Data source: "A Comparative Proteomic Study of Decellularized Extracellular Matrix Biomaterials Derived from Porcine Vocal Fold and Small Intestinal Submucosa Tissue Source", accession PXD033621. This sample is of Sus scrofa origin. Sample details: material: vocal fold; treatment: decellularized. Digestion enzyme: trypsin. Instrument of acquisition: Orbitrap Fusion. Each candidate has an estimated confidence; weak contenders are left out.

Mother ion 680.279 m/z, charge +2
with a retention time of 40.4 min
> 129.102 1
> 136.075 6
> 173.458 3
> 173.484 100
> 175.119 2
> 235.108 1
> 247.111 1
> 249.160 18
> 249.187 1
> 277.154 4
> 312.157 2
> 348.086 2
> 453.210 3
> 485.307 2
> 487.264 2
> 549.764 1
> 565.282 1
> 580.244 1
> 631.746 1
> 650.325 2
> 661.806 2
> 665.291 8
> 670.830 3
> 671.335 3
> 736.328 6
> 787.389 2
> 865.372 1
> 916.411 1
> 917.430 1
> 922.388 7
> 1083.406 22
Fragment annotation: 136.075 imm Y, 175.119 y1, 249.160 a2, 277.154 b2, 348.086 int C(+58.01)GE, 453.210 y3, 665.291 y5, 736.328 y6, 865.372 y7, 922.388 y8, 1083.406 y9
Candidate peptides:
* YIC(+58.01)GEAPDYDR, 99%
Modifications: carboxymethylation on C3
Calculated mass: 1358.5449 Da
Source protein: Glutathione S-transferase (GSTM3, A0A8D1SUV4)
Organism: Sus scrofa